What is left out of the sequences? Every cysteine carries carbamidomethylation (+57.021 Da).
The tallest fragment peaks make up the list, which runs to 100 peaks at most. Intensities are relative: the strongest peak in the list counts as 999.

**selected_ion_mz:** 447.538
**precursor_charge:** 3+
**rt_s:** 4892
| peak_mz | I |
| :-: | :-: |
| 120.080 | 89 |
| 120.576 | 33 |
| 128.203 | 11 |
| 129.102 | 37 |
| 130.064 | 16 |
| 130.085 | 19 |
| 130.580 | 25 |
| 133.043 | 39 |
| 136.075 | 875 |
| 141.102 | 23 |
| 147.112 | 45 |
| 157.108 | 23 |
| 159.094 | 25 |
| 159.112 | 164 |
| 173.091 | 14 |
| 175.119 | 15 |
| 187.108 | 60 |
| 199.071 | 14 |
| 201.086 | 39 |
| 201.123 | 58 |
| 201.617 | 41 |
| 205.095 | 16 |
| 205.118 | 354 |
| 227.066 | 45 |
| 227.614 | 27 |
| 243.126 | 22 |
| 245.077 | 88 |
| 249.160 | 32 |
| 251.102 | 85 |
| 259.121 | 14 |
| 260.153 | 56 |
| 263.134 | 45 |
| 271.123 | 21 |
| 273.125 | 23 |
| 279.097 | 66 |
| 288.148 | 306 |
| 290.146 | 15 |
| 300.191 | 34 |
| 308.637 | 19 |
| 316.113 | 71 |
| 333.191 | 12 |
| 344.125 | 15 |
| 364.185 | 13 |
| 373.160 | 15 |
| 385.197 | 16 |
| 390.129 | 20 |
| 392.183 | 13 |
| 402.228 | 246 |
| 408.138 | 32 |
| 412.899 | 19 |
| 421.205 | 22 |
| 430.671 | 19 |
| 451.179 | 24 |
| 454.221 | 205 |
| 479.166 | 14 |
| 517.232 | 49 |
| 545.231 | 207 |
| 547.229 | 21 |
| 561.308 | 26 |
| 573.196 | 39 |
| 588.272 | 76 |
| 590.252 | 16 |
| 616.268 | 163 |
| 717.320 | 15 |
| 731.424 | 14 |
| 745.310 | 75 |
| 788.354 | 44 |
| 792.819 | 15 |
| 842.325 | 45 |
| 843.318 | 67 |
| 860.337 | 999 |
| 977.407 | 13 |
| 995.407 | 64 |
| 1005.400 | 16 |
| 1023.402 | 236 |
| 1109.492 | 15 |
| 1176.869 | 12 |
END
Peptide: RMPCAEDYLSV (firm)
Modifications: only the fixed ones
Explained intensity: 74%
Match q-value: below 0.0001
Organism: Homo sapiens
Precursor neutral mass: 1339.592 Da
Order not shown by the fragments: R1-M2, S10-V11
What each peak is: b7 (860.337), imm(Y) (136.075), y2 (205.118), b2 (288.148), b8 (1023.402), b4 (545.231), b5 (616.268), int(ED) (245.077), int(DY-CO) (251.102), a5 (588.272), b6 (745.310), int(AED) (316.113), b7-NH3 (843.318), int(DY) (279.097), a8 (995.407), y2-H2O (187.108), int(LS) (201.123), a2 (260.153), int(ED-H2O) (227.066), b7-H2O (842.325), int(AE) (201.086), int(PCAED) (573.196), imm(C(cam)) (133.043), y3-H2O (300.191), int(EDY) (408.138), b2-NH3 (271.123), int(EDY-H2O) (390.129), b7++ (430.671), b5++ (308.637), b3 (385.197), b8-H2O (1005.400), a6 (717.320), b6++ (373.160), int(AE-CO) (173.091), int(YLS) (364.185), int(DYL) (392.183)

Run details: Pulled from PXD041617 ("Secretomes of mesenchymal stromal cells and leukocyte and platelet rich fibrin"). Taxonomy: Homo sapiens. Sample conditions: material: L-PRF conditioned medium; extract: conditioned medium, 3 kDa ultrafiltration. Protease for the digest: trypsin. Peptides were fragmented with HCD and the spectra were recorded on LTQ Orbitrap Elite.